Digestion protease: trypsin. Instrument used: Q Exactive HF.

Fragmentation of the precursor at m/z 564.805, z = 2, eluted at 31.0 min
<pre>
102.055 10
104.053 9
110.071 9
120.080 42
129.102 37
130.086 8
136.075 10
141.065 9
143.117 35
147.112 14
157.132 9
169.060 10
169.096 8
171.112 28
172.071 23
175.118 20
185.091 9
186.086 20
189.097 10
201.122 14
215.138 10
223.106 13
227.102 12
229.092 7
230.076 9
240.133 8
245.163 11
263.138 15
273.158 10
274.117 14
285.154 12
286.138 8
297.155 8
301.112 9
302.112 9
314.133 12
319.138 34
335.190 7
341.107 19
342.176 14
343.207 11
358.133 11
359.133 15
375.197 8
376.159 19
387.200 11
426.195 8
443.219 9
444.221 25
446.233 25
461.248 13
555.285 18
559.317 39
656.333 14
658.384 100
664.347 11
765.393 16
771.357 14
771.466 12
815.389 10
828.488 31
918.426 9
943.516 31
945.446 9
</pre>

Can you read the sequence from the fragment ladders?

From precursor m/z 564.805 and charge 2+, the neutral mass comes to 1127.595 Da.

In the y series, reading runs from the C-terminus and begins at water plus a proton (19.018):
y1 175.118: +156.100 = R
y3 375.197: +200.079 = a mass that would fit A + E
y4 446.233: +71.036 = A
y5 559.317: +113.084 = L/I
y6 658.384: +99.067 = V
y7 771.466: +113.082 = L/I
y8 828.488: +57.022 = G
y9 943.516: +115.028 = D
From: last y ion; to: whole peptide (MH+); difference: 185.09 = a mass that would fit A + N, or G + Q

b fragments, read from the N-terminus, starting with one proton (1.007):
b2 186.086: +185.079 = a mass that would fit A + N, or G + Q
b3 301.112: +115.026 = D
b4 358.133: +57.021 = G

Sequence with mass gaps: <gap 185.079>DGLVLA<gap 200.079>R. Any L could be I.

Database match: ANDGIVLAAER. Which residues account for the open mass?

The gap of 185.079 is AN, calculated 185.080.
The gap of 200.079 is AE, calculated 200.080.
Total: 1127.593 Da calculated, 1127.595 Da from the precursor.

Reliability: firm, 99%
Annotation:
mz,ion
102.055,imm E
169.060,b2-NH3
175.118,y1
186.086,b2
286.138,DGI internal
301.112,b3
341.107,b4-NH3
358.133,b4
375.197,y3
446.233,y4
559.317,y5
658.384,y6
771.466,y7
828.488,y8
943.516,y9